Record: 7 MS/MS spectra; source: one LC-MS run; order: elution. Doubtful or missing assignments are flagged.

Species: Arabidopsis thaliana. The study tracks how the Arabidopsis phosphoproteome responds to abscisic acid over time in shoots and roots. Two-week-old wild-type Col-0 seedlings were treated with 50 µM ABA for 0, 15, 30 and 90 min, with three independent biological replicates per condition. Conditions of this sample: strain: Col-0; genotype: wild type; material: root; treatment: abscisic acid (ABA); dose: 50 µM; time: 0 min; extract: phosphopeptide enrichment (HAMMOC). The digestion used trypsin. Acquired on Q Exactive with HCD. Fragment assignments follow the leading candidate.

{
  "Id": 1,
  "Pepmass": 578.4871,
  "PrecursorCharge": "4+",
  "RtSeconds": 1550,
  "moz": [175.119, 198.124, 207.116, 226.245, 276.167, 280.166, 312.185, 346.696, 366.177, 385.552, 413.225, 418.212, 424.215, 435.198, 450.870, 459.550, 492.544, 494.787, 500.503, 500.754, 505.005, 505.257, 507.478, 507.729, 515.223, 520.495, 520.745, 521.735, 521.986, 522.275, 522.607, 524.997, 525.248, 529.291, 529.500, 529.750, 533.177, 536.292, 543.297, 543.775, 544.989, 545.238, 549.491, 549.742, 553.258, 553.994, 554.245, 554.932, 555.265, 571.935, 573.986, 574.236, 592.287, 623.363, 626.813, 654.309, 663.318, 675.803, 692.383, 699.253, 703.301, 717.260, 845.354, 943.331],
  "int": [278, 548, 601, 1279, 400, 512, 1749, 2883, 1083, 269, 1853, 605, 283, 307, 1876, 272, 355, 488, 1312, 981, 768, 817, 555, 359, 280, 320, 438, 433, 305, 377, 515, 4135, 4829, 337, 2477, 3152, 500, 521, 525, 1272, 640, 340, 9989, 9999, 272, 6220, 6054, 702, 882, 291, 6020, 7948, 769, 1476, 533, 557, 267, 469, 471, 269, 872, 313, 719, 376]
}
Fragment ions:
m/z 175.119: y1 +R
m/z 276.167: y2 +T
m/z 413.225: y3 +H
m/z 207.116: y3^2+
m/z 623.363: y5 +PI
m/z 312.185: y5^2+
m/z 543.775: y9^2+
m/z 675.803: y11^2+ +PS[Phospho]
m/z 450.870: y11^3+
m/z 554.932: y14^3+ +PSK
m/z 692.383: y6-98
m/z 346.696: y6-98^2+
m/z 494.787: y9-98^2+
m/z 626.813: y11-98^2+
m/z 943.331: b8-18
m/z 553.994: p-98^4+
m/z 573.986: p-18^4+
m/z 574.236: p-17^4+
m/z 554.245: p-98^4+ isotope
m/z 555.265: y14^3+ isotope
Best candidate: EGS[Phospho]KS[Phospho]PSKPS[Phospho]PAKS[Phospho]PIHTR
Conf.: 50%
Alternatives: EGSKS[Phospho]PS[Phospho]KPS[Phospho]PAKS[Phospho]PIHTR - 30%; EGS[Phospho]KSPS[Phospho]KPS[Phospho]PAKS[Phospho]PIHTR - 10%
The fragments leave the site open.

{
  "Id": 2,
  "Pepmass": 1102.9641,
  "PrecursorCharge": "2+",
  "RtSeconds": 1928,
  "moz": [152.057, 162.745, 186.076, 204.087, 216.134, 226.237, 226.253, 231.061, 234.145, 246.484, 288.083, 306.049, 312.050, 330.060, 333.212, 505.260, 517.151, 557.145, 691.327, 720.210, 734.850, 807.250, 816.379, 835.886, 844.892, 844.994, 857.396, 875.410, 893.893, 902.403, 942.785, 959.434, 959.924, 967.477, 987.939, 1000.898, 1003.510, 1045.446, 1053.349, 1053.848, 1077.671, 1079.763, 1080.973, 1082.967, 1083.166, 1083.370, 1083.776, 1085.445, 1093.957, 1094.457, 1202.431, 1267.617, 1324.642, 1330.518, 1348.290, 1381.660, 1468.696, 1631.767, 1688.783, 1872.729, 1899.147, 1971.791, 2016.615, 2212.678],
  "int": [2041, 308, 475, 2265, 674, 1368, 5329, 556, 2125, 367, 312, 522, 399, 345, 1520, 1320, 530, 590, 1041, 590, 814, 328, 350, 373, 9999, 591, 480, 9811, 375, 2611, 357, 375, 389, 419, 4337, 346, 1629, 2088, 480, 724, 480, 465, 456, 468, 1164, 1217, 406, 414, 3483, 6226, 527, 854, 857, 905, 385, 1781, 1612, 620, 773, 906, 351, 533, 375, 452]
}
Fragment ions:
m/z 234.145: y2 +SK
m/z 333.212: y3 +V
m/z 505.260: y5 +GD
m/z 691.327: y7 +GE
m/z 875.410: y9 +PS
m/z 1003.510: y10 +K
m/z 1267.617: y12 +YT
m/z 1324.642: y13 +G
m/z 1381.660: y14 +G
m/z 1468.696: y15 +S
m/z 734.850: y15^2+
m/z 1631.767: y16 +Y
m/z 816.379: y16^2+
m/z 1688.783: y17 +G
m/z 844.892: y17^2+
m/z 902.403: y18^2+ +N[Deamidated]
m/z 959.434: y19^2+ +N
m/z 987.939: y20^2+ +G
m/z 1045.446: y21^2+ +D
m/z 231.061: b2 +DD
m/z 288.083: b3 +G
m/z 517.151: b5 +NN[Deamidated]
m/z 1202.431: b12
m/z 1330.518: b13 +K
m/z 1872.729: b19
m/z 1971.791: b20 +V
m/z 216.134: y2-18
m/z 857.396: y9-18
m/z 835.886: y17-18^2+
m/z 893.893: y18-17^2+
m/z 557.145: b6-17
m/z 720.210: b7-17
m/z 807.250: b8-17
m/z 1083.370: b11-18
m/z 1093.957: p-18^2+
m/z 1094.457: p-17^2+
Best candidate: DDGNN[Deamidated]GYSGGYTKPSGEGDVSK
Conf.: 98%
Calculated mass: 2203.9142 Da

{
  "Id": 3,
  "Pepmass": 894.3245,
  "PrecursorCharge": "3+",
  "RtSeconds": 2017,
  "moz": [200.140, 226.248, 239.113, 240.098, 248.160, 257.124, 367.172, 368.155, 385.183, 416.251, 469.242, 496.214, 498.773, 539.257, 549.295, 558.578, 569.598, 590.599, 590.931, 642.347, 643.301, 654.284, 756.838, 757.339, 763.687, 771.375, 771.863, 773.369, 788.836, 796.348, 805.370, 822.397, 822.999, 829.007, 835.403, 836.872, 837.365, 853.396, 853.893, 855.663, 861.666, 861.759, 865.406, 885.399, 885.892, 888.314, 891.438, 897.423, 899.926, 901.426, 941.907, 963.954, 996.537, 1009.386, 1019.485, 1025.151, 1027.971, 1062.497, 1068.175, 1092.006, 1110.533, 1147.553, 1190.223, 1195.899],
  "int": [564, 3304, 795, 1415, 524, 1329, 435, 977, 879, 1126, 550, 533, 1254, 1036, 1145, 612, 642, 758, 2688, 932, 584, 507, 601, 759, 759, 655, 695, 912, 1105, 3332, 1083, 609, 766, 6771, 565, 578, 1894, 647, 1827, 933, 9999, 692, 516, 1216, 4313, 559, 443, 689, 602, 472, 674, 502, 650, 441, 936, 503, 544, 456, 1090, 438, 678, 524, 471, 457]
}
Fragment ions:
m/z 248.160: y2 +TK
m/z 416.251: y4 +PA
m/z 642.347: y6 +PE
m/z 996.537: y9 +PKE
m/z 498.773: y9^2+
m/z 549.295: y10^2+ +T
m/z 200.140: b2 +AK
m/z 469.242: b5-98
m/z 861.666: p-98^3+
m/z 888.314: p-18^3+
Best candidate: AKES[Phospho]AS[Phospho]ES[Phospho]ES[Phospho]EETPKEPEPATK
Conf.: 45%
Alternatives: AKES[Phospho]AS[Phospho]ESES[Phospho]EET[Phospho]PKEPEPATK - 10%; AKES[Phospho]ASES[Phospho]ES[Phospho]EET[Phospho]PKEPEPATK - 10%; AKES[Phospho]AS[Phospho]ES[Phospho]ESEET[Phospho]PKEPEPATK - 10%
The fragments leave the site open.

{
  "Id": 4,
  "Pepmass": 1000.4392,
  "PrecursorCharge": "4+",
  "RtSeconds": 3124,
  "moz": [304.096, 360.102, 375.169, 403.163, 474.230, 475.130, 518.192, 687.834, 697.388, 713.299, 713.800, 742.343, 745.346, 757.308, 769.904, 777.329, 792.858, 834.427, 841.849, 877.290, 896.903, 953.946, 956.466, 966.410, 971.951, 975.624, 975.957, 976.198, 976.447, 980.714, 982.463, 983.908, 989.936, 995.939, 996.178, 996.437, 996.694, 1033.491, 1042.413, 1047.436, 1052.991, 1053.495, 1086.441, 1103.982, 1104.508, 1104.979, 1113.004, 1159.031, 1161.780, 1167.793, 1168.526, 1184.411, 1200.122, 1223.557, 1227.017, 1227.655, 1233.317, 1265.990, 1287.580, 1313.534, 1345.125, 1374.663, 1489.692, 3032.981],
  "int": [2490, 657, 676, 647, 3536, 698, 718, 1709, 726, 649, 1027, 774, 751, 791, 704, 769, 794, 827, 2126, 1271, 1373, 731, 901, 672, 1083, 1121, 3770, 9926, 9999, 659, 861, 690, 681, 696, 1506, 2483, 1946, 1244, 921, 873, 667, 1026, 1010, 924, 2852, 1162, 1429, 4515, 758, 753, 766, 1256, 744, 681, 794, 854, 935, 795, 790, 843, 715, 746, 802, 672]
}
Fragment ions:
m/z 474.230: y4
m/z 1033.491: y9
m/z 1374.663: y13
m/z 687.834: y13^2+
m/z 1489.692: y14 +N[Deamidated]
m/z 745.346: y14^2+
m/z 896.903: y17^2+ +SSE
m/z 1052.991: y20^2+ +AQI
m/z 1159.031: y22^2+ +PD
m/z 1223.557: y23^2+ +E
m/z 1287.580: y24^2+ +Q
m/z 1184.411: b10
m/z 713.299: b12^2+ +KI
m/z 777.329: b13^2+ +Q
m/z 841.849: b14^2+ +E
m/z 1047.436: b18^2+
m/z 1103.982: b19^2+ +I
m/z 757.308: b7-98
m/z 1086.441: b10-98
m/z 792.858: b14-98^2+
m/z 995.939: p-18^4+
m/z 996.178: p-17^4+
m/z 713.800: b12^2+ isotope
m/z 996.437: p-17^4+ isotope
m/z 996.694: p-17^4+ 2nd isotope
m/z 1053.495: y20^2+ isotope
Best candidate: T[Phospho]AERDDSAEEKIQEPDAQISSEN[Deamidated]GNVASENTKPSDR
Conf.: 90%
Calculated mass: 3997.7298 Da

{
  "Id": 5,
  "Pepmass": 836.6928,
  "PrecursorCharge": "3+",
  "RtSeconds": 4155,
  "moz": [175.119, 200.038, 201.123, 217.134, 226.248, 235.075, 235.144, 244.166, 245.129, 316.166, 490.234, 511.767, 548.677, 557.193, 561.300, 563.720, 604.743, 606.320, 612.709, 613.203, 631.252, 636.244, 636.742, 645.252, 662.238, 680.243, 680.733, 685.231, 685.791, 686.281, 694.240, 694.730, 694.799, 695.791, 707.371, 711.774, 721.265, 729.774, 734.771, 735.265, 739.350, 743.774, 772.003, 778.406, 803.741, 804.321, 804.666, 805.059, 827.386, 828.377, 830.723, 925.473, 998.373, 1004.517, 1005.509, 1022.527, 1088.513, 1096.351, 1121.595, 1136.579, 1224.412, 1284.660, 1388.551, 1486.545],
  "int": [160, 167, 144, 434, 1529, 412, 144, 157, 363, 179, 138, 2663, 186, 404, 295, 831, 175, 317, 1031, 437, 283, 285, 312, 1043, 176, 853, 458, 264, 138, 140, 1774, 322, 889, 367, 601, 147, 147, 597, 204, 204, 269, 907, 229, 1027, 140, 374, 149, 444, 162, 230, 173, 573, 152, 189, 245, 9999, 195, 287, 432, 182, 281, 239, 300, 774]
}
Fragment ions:
m/z 175.119: y1 +R
m/z 606.320: y6
m/z 707.371: y7 +T
m/z 778.406: y8 +A
m/z 925.473: y9 +F
m/z 1022.527: y10 +P
m/z 511.767: y10^2+
m/z 1121.595: y11 +V
m/z 561.300: y11^2+
m/z 1284.660: y12 +Y
m/z 235.075: b2 +SM[Oxidation]
m/z 1096.351: b12
m/z 548.677: b12^2+
m/z 1224.412: b13 +Q
m/z 612.709: b13^2+
m/z 694.240: b14^2+ +Y
m/z 1486.545: b15 +V
m/z 743.774: b15^2+
m/z 1004.517: y10-18
m/z 1005.509: y10-17
m/z 1088.513: y23-98^2+
m/z 998.373: b12-98
m/z 563.720: b13-98^2+
m/z 645.252: b14-98^2+
m/z 685.231: b14-18^2+
m/z 734.771: b15-18^2+
m/z 735.265: b15-17^2+
m/z 201.123: SL internal
m/z 217.134: PF-28 internal
m/z 245.129: PF internal
m/z 316.166: PFA internal
Best candidate: SM[Oxidation]GGGS[Phospho]SHGGGQQYVPFATSSGSLR
Conf.: 45%
Alternatives: SM[Oxidation]GGGSS[Phospho]HGGGQQYVPFATSSGSLR - 45%
The fragments leave the site open.

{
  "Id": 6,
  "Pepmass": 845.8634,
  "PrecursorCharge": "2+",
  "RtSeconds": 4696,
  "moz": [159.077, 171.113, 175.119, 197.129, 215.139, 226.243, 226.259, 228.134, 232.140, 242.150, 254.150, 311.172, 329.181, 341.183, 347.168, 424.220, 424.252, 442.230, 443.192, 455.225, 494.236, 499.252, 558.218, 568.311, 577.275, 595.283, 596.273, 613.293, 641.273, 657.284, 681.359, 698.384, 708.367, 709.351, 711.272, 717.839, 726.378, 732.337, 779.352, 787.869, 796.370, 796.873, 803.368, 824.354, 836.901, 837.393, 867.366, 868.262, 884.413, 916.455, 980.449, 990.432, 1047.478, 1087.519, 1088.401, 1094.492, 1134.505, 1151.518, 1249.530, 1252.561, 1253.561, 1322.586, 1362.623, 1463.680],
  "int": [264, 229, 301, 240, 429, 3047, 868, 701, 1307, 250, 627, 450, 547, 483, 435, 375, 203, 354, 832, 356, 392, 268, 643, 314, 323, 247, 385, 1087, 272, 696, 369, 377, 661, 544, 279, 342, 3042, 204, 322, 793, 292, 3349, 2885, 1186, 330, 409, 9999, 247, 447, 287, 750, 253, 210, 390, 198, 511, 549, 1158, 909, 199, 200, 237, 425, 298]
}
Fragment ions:
m/z 175.119: y1 +R
m/z 232.140: y2 +G
m/z 347.168: y3 +D
m/z 494.236: y4 +F
m/z 641.273: y5 +M[Oxidation]
m/z 867.366: y7 +PE
m/z 980.449: y8 +I
m/z 1094.492: y9 +N
m/z 1151.518: y10 +G
m/z 1252.561: y11 +T
m/z 159.077: b2 +AS
m/z 711.272: b7
m/z 824.354: b8 +I
m/z 577.275: y5-64
m/z 803.368: y7-64
m/z 916.455: y8-64
m/z 1087.519: y10-64
m/z 717.839: y13-98^2+
m/z 254.150: b3-18
m/z 341.183: b4-98
m/z 442.230: b5-98
m/z 499.252: b6-98
m/z 613.293: b7-98
m/z 726.378: b8-98
m/z 796.873: p-98^2+
m/z 228.134: NI internal
m/z 1253.561: y11 isotope
Best candidate: ASLS[Phospho]TGNIPEM[Oxidation]FDGR
Conf.: 98%
Calculated mass: 1689.7070 Da

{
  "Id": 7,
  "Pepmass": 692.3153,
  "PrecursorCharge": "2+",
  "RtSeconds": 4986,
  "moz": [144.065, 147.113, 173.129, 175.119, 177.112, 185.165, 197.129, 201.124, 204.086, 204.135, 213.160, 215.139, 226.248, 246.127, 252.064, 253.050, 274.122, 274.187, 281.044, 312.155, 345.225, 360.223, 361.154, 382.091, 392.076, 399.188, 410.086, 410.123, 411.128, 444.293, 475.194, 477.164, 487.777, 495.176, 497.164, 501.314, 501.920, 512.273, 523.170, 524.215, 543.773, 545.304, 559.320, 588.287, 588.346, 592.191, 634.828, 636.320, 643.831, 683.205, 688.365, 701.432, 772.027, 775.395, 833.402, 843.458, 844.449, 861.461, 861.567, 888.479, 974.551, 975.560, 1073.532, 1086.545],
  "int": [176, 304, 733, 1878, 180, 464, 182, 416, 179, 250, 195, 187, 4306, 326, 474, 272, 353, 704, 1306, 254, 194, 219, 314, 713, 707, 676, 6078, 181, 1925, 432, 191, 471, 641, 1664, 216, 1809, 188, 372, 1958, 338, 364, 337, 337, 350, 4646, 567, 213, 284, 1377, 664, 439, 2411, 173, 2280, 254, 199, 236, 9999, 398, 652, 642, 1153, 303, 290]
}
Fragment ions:
m/z 175.119: y1 +R
m/z 274.187: y2 +V
m/z 444.293: y4 +GL
m/z 501.314: y5 +G
m/z 588.346: y6 +S
m/z 701.432: y7 +L
m/z 861.461: y8 +C[Carbamidomethyl]
m/z 974.551: y9 +I
m/z 487.777: y9^2+
m/z 281.044: b2 +C[Trioxidation]E
m/z 410.086: b3 +E
m/z 523.170: b4 +I
m/z 683.205: b5 +C[Carbamidomethyl]
m/z 843.458: y8-18
m/z 392.076: b3-18
m/z 253.050: a2
m/z 382.091: a3
m/z 495.176: a4
m/z 173.129: LS-28 internal
m/z 185.165: LV-28 internal
m/z 201.124: LS internal
m/z 213.160: LV internal
m/z 246.127: IC[Carbamidomethyl]-28 internal
m/z 274.122: IC[Carbamidomethyl] internal
m/z 361.154: C[Carbamidomethyl]LS internal
Best candidate: C[Trioxidation]EEIC[Carbamidomethyl]LSGGLVR
Conf.: 85%
Calculated mass: 1382.6170 Da